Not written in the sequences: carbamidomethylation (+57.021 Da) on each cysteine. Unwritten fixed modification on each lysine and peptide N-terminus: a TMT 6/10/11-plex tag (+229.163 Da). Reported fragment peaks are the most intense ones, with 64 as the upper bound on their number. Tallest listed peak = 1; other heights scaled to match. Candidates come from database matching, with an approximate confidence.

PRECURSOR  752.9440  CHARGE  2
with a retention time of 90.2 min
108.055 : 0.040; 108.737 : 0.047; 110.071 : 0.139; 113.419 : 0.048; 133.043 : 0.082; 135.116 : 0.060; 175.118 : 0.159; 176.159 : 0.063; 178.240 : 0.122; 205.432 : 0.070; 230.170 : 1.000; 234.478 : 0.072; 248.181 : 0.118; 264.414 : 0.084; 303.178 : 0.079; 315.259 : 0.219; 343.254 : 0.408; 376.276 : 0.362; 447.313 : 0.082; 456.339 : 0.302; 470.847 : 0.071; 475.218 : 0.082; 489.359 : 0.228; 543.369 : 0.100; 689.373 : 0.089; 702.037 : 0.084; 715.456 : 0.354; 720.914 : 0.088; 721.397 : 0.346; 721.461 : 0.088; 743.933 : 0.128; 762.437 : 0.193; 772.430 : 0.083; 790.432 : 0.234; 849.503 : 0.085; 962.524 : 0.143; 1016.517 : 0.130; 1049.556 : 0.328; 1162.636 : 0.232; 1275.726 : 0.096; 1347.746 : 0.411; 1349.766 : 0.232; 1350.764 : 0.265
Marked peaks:
376.28: y1+ +K
489.36: y2+ +I
715.46: y4+ +PE
962.52: y6+ +SC
1049.56: y7+ +S
1162.64: y8+ +L
343.25: b1+ +I
456.34: b2+ +L
543.37: b3+ +S
790.43: b5+ +SC
772.43: b5-H2O+
315.26: a1+
762.44: a5+
743.93: p-H2O++
133.04: Imm-C(cam)
230.17: whole tag
Best hit: ILSSCPEIK [confident, 99%]
Modified residues: only the fixed ones
Calculated mass: 1503.8736 Da
Cleavages seen: 6 of 8
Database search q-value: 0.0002
Measured neutral mass: 1503.873 Da
Residues whose order the peaks leave open: S4-C5, P6-E7

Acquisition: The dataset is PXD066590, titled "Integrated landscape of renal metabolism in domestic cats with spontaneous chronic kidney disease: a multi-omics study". The biological source of the sample is Felis catus. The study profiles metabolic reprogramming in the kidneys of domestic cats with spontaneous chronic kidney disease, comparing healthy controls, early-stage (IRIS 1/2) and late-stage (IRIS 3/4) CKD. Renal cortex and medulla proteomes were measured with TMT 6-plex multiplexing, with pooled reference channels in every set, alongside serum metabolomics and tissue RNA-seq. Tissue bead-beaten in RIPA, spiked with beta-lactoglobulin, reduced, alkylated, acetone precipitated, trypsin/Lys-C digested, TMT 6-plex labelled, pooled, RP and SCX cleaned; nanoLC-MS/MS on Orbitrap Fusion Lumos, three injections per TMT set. Experimental condition: material: kidney cortex. The protease used was trypsin. Instrument used: Orbitrap Fusion Lumos.